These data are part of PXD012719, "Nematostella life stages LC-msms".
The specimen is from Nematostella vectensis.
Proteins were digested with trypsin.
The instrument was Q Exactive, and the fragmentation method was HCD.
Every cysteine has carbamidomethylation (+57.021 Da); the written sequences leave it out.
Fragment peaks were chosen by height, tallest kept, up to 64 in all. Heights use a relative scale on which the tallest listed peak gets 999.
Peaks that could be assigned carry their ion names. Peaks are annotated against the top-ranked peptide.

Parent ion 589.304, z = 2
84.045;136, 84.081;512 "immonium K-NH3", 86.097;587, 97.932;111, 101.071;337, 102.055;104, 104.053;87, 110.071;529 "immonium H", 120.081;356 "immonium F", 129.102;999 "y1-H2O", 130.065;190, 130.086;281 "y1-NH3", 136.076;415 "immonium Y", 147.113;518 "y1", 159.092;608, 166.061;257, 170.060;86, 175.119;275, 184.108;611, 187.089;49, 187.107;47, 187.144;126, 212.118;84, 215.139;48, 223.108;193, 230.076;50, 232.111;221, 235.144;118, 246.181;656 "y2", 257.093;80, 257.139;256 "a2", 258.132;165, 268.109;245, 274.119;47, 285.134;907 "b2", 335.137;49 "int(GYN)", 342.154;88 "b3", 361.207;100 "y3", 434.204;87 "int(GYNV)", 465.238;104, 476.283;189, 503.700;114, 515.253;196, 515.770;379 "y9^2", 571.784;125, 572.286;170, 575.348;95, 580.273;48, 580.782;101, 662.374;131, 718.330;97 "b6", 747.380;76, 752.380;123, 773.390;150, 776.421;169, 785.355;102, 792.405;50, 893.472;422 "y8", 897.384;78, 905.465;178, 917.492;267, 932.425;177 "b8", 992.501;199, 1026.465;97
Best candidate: FHGYNVVDVK
Conf.: very strong, 99%
Competing matches: none found
PTMs: none | Elemental formula: C55H80N14O15 | Bonds covered: 7 of 9 | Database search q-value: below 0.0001 | Taxon: Nematostella vectensis
Likely co-fragmented peptide: WSENSVTTVR (2+), giving 175.119 y1 | 274.119 b2 | 476.283 y4 | 575.348 y5 | 776.421 y7 | 905.465 y8 | 992.501 y9